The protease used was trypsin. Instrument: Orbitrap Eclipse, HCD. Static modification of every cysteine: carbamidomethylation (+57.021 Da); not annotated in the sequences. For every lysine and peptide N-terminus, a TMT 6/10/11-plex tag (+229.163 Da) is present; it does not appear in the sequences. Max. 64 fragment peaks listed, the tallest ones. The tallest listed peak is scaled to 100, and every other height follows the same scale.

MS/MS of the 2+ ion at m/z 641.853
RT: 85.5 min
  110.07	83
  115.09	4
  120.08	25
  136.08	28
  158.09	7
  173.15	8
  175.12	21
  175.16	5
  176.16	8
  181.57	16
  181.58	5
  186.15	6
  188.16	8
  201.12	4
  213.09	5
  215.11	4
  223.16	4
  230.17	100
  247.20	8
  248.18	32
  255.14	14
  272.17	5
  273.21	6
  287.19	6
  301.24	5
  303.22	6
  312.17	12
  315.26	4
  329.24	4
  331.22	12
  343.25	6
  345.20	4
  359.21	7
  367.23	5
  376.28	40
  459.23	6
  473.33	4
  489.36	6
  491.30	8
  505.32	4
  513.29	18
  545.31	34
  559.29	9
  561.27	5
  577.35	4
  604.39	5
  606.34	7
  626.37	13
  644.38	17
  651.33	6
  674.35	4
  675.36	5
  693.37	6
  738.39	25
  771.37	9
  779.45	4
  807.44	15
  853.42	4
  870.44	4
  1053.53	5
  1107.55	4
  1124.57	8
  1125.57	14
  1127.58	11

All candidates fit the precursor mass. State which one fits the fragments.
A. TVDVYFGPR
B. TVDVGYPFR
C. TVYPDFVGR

Answer: A
Matched b and y ion counts: 8 for A, 6 for B and 3 for C.

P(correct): 99%
Marked peaks:
cleaved tag	230.17
b3+	545.31
immonium Y	136.08
y6+	738.39
immonium F	120.08
y1+	175.12
b4+	644.38
b5+	807.44
y2-NH3+	255.14
b4-H2O+	626.37
y3-NH3+	312.17
b1+	331.22
y1-NH3+	158.09
y4-NH3+	459.23
a1+	303.22
y2+	272.17
a5+	779.45
y7+	853.42